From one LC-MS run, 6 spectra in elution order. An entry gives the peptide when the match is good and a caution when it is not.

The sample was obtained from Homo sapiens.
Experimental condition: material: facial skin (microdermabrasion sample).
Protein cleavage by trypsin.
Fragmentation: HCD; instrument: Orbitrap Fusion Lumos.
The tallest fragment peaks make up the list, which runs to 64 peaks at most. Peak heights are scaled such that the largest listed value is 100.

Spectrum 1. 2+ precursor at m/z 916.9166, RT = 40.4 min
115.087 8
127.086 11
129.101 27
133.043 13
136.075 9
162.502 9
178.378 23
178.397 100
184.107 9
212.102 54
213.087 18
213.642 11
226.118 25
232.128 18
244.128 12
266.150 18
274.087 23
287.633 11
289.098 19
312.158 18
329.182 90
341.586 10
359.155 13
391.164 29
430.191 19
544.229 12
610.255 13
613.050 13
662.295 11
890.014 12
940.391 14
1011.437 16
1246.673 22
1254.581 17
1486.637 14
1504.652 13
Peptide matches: {"DKN[Deamidated]NHC[Carbamidomethyl]GIATAASYPNV": "70%", "DKNN[Deamidated]HC[Carbamidomethyl]GIATAASYPNV": "20%"}
Same sequence; the site is what is uncertain.
Protein: Cathepsin L2 (CTSV, O60911)
Fragment assignments under the best match: y3 = 329.182 | b2-18 = 226.118 | y3-17 = 312.158 | y2 = 232.128 | b9 = 1011.437 | b14-18 = 1486.637 | b8 = 940.391 | imm. C(cam) = 133.043 | b3 = 359.155 | b14 = 1504.652 | b5 = 610.255 | b2 = 244.128 | b13-18^2 = 662.295 | imm. Y = 136.075

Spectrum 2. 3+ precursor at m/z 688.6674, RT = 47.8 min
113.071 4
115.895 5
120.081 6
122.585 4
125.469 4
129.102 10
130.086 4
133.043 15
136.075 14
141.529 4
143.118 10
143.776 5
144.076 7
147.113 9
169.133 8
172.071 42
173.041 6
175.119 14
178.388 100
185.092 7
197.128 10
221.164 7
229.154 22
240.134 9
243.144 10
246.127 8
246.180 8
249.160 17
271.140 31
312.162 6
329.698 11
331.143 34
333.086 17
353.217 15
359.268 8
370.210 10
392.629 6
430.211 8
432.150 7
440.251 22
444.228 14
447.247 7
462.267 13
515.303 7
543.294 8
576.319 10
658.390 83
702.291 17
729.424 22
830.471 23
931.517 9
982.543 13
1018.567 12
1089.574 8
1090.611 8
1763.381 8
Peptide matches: {"[Carbamidomethyl]-GGVVC[Carbamidomethyl]GDLC[Carbamidomethyl]ASTTAPVVSTR": "75%"}
Fragment assignments: y6 = 658.390 | b2 = 172.071 | b3 = 271.140 | y8 = 830.471 | y7 = 729.424 | b7 = 702.291 | internal-C[Carbamidomethyl]GD = 333.086 | imm. C(cam) = 133.043 | y1 = 175.119 | y4 = 462.267 | y10 = 1018.567 | y6^2 = 329.698 | b4 = 370.210 | a3 = 243.144 | y9 = 931.517 | y11 = 1089.574 | a2 = 144.076

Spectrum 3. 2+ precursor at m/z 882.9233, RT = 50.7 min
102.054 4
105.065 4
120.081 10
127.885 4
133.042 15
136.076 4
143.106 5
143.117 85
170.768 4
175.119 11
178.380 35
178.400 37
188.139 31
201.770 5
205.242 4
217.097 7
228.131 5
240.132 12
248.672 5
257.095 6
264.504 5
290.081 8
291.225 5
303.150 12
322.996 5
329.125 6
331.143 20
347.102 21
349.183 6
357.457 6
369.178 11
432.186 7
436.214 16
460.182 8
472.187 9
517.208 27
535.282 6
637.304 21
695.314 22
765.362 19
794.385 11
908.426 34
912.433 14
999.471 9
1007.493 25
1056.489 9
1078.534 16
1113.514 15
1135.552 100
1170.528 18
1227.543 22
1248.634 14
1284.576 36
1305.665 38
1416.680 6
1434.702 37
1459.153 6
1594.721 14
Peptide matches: {"[Carbamidomethyl]-LC[Carbamidomethyl]EGIGAVNVC[Carbamidomethyl]VSSSR": "85%"}
PTMs: carbamidomethylation on the N-terminus, carbamidomethylation on C2 and carbamidomethylation on C11; Calculated mass: 1763.8295 Da; Backbone bonds with an ion: 14 of 15; Protein: Keratin, type II cuticular Hb1 (KRT81, Q14533); Order not fixed by the main ion series: none
Fragment assignments: y11 = 1135.552 | a1 = 143.117 | y13 = 1305.665 | y14 = 1434.702 | y8 = 908.426 | b4 = 517.208 | y9 = 1007.493 | y6 = 695.314 | internal-C[Carbamidomethyl]EG = 347.102 | b2 = 331.143 | y4 = 436.214 | y10 = 1078.534 | imm. C(cam) = 133.042 | y15 = 1594.721 | y12 = 1248.634 | a2 = 303.150 | y7 = 794.385 | y1 = 175.119 | b3 = 460.182 | internal-C[Carbamidomethyl]E = 290.081 | a3 = 432.186 | y3 = 349.183 | y5 = 535.282 | imm. E = 102.054

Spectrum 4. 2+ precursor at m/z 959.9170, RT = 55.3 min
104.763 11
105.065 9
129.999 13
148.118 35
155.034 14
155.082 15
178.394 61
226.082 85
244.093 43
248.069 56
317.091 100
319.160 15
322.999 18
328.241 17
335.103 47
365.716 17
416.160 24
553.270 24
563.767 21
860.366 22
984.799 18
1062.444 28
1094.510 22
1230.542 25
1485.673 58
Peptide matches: {"SC[Carbamidomethyl]SVPTGPATTFC[Carbamidomethyl]SFD[Carbamidomethyl]K": "70%"}
Fragment assignments: b3-18 = 317.091 | y13 = 1485.673 | b2 = 248.069 | b3 = 335.103 | y8 = 1062.444 | y10 = 1230.542 | b4-18 = 416.160 | y4 = 553.270 | y6 = 860.366 | y2 = 319.160 | internal-GP = 155.082

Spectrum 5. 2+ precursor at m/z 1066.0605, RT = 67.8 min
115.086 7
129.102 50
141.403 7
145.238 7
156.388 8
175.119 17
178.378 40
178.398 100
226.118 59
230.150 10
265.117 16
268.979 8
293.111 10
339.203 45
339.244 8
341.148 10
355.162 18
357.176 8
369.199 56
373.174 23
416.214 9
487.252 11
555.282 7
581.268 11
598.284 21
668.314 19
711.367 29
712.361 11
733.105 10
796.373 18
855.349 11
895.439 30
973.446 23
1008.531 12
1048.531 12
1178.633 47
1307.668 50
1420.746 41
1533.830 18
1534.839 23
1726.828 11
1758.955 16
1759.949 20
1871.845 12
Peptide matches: {"[Carbamidomethyl]-VTDPQLLELGLVQSPDGHR": "45%", "VTD[Carbamidomethyl]PQLLELGLVQSPDGHR": "20%"}
Same sequence; the site is what is uncertain.
Fragment assignments under the best match: internal-PQ = 226.118 | y3 = 369.199 | y12 = 1307.668 | a1 = 129.102 | y11 = 1178.633 | internal-PQL = 339.203 | y13 = 1420.746 | y8 = 895.439 | b6 = 711.367 | y14 13C = 1534.839 | b3 = 373.174 | b5 = 598.284 | y16 13C = 1759.949 | y6 = 668.314 | b3-18 = 355.162 | y14 = 1533.830 | y7 = 796.373 | y1 = 175.119 | y16 = 1758.955 | y9 = 1008.531 | y10-17 = 1048.531 | y5 = 581.268 | a2 = 230.150 | internal-DPQ = 341.148

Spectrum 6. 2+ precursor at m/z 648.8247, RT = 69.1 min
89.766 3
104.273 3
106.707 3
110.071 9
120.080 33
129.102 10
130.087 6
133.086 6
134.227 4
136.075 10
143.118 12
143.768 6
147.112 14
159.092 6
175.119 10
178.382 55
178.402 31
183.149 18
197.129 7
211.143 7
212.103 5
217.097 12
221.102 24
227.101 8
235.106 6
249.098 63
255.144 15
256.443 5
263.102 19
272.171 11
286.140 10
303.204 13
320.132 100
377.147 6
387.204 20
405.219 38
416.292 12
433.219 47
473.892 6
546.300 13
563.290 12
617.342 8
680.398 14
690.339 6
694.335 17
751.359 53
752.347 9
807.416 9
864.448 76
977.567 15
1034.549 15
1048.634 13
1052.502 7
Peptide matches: {"FDGILGM[Carbamidomethyl]AYPR": "50%"}
Fragment assignments: y7 = 864.448 | y6 = 751.359 | imm. F = 120.080 | b2 = 263.102 | y5 = 694.335 | y9 = 1034.549 | y2-17 = 255.144 | b5 = 546.300 | y2 = 272.171 | internal-DGI = 286.140 | y1 = 175.119 | imm. Y = 136.075 | a2 = 235.106